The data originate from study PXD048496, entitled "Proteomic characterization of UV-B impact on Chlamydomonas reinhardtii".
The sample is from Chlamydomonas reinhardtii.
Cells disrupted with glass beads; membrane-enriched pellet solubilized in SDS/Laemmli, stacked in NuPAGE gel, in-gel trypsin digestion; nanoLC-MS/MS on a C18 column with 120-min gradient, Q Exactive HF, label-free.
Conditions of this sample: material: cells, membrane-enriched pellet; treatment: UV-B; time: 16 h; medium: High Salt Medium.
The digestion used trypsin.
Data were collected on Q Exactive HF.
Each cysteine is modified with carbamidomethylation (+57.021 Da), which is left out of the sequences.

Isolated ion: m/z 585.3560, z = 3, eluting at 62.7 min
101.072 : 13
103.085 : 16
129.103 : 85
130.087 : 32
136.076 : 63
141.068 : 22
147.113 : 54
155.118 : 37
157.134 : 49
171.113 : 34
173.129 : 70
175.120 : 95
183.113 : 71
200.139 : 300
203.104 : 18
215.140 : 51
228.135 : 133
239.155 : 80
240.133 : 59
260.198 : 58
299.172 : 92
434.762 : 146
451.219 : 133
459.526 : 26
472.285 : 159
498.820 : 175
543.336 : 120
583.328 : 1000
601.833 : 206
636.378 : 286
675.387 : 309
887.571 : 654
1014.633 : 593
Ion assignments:
147.113 → y1
1014.633 → y10
228.135 → b2
299.172 → b3
129.103 → y1-H2O
130.087 → y1-NH3
498.820 → y10-H2O++
200.139 → a2
101.072 → imm Q
Call: NLAALTGVQAAATLAIKK (prob. 0.90)
Molecular formula: C78H140N22O23
Calculated monoisotopic mass: 1753.0462 Da
Mass error: +0.0 ppm
Matched intensity: 28%
Precursor neutral mass: 1753.046 Da
Order taken from the database: N1-L2, A4-V8, Q9-K17